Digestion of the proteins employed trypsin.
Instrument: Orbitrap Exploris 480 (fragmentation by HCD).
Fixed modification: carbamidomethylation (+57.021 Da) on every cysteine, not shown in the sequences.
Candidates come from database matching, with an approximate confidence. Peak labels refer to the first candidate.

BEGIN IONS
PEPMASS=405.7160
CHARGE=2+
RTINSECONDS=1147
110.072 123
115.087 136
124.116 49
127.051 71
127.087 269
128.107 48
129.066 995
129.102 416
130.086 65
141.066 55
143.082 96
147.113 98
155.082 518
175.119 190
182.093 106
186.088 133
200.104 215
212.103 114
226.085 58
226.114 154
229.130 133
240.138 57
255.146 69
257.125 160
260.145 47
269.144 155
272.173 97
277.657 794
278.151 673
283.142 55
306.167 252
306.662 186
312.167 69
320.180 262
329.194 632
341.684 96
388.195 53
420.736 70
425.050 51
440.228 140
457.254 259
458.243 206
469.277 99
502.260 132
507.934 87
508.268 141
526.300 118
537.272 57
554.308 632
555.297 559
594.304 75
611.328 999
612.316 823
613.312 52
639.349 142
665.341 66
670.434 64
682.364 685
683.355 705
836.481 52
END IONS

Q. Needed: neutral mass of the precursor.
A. Mass (neutral) 809.417 Da, computed as (m/z − 1.00728) × 2.

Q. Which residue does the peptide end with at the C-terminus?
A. It is arginine (R).

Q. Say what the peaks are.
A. 175.119 = y1 +R, 272.173 = y2 +P, 329.194 = y3 +G, 457.254 = y4 +Q, 229.130 = y4^2, 554.308 = y5 +P, 277.657 = y5^2, 611.328 = y6 +G, 306.167 = y6^2, 682.364 = y7 +A, 341.684 = y7^2, 129.066 = b2 +GA, 200.104 = b3 +A, 257.125 = b4 +G, 255.146 = y2-NH3, 312.167 = y3-NH3, 440.228 = y4-NH3, 269.144 = y5-NH3^2, 594.304 = y6-NH3, 665.341 = y7-NH3, 182.093 = b3-H2O, 115.087 = int. AA-CO, 127.087 = int. GP-CO, 143.082 = int. AA, 155.082 = int. GP, 186.088 = int. QG, 283.142 = int. GPQ

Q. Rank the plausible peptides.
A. GAAGPQGPR (confidence 99%)